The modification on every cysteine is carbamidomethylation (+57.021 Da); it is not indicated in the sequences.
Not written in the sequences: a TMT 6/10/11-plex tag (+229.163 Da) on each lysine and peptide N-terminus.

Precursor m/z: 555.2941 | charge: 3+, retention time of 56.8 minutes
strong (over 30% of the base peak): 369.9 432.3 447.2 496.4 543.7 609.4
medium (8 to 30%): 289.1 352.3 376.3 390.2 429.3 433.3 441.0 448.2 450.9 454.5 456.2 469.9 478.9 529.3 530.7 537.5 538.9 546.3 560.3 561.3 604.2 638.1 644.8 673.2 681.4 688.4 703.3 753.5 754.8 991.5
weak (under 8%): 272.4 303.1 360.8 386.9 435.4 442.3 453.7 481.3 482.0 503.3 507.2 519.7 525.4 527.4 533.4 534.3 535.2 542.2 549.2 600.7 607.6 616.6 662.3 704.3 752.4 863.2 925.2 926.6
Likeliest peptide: SSAEVCQLLGSQR
Probability: 0.99
Mods: only the fixed ones; Molecular formula: C65[13C]4H119N20[15N]O24S; Calculated monoisotopic mass: 1662.8562 Da; Mass error: +2.6 ppm; Bond coverage: 8 of 12; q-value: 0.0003; Species: Homo sapiens; Order not fixed by the main ion series: S1-E4, Q12-R13
Peak identities:
mz,ion
289.1,a1
303.1,y2
352.3,b5++
390.2,y3
432.3,b6++
447.2,y4
448.2,y4 isotope
481.3,y8++
496.4,b7++
530.7,y9++
542.2,y5-H2O
543.7,b8-H2O++
560.3,y5
604.2,b4
609.4,b9++
638.1,b10++
681.4,b11++
703.3,b5
704.3,b5 isotope
991.5,b7

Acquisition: The sample was sourced from Homo sapiens. The sample: run type: fraction series; material: hiPSC-derived pancreatic endocrine cells and adult pancreatic islets (mixed in TMT pool); extract: basic pH reversed-phase peptide fraction. The digestion used trypsin. The peptide ions were fragmented by CID; the mass spectrometer was Orbitrap Fusion. MS2 resolution: low (0.5 m/z tolerance).